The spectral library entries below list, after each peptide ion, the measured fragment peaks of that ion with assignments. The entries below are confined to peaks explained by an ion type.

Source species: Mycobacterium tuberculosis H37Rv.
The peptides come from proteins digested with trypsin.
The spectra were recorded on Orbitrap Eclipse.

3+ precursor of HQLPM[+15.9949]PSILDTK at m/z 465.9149
110.071	160	H immonium
129.102	248	y1-H2O
147.113	163	y1
173.092	130	y3-H2O++
248.161	243	y2
266.125	152	b2
361.198	193	b3-H2O
363.187	103	y3
379.210	999	b3
526.285	110	int(PSILD)
773.444	274	y7
Chance of being right: 99%

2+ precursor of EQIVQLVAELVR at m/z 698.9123
175.118	117	y1
228.135	55	int(VQ)
240.098	323	b2-H2O
241.081	101	b2-NH3
258.109	529	b2
274.188	76	y2
341.219	94	int(QIV)
353.183	448	b3-H2O
371.193	228	b3
387.273	85	y3
452.251	177	b4-H2O
455.282	41	y8-H2O++
470.261	60	b4
516.314	123	y4
580.308	53	b5-H2O
587.353	320	y5
686.421	534	y6
711.404	37	b6
799.506	590	y7
909.548	48	y8-H2O
910.536	138	y8-NH3
927.562	999	y8
1026.632	832	y9
1139.714	439	y10
Chance of being right: 99%

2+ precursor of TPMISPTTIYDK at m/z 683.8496
129.102	159	y1-H2O
171.113	239	a2
199.108	207	b2
201.105	151	int(PM-CO)
229.101	161	int(PM)
244.130	191	y2-H2O
262.139	122	y2
330.149	353	b3
415.239	127	a4
425.204	155	y3
443.232	168	b4
633.327	288	y11++
837.436	517	y7
924.468	999	y8
1037.552	534	y9
1168.595	382	y10
Chance of being right: 99%

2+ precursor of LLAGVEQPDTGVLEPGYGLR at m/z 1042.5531
175.118	78	y1
199.180	154	a2
227.175	114	b2
228.134	93	int(AGV)
240.097	82	int(EQ-H2O)
242.150	87	int(LAG)
258.108	102	int(EQ)
298.212	55	b3
327.239	51	a4
341.219	169	int(LAGV)
345.224	57	y3
355.233	136	b4
357.177	104	int(VEQ)
426.308	152	a5
454.300	70	b5
645.338	60	y6-NH3
662.363	877	y6
711.403	60	b7
742.381	77	y14-H2O++
791.405	196	y7
904.490	217	y8
1003.554	49	y9
1060.579	151	y10
1161.627	310	y11
1276.652	64	y12
1277.656	68	y12 iso1
1356.684	70	y13-NH3
1373.708	999	y13
1484.748	65	y14-NH3
1630.808	74	y15
1631.814	86	y15 iso1
Chance of being right: 99%

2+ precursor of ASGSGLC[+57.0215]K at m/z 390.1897
117.066	67	int(SG-CO)
129.102	112	y1-H2O
130.086	71	y1-NH3
131.081	363	a2
133.043	152	C(cam) immonium
141.066	72	b2-H2O
145.060	102	int(SG)
147.113	107	y1
159.076	209	b2
198.087	58	b3-H2O
274.123	59	int(LC[+57.0215])
282.645	52	y5++
289.133	172	y2-H2O
290.117	73	y2-NH3
302.150	97	y6-H2O++
307.144	999	y2
315.167	79	int(GSGL)
331.144	55	int(GLC[+57.0215])
420.229	158	y3
477.250	328	y4
564.282	258	y5
603.293	105	y6-H2O
621.304	580	y6
690.326	58	y7-H2O
708.337	351	y7
Chance of being right: 99%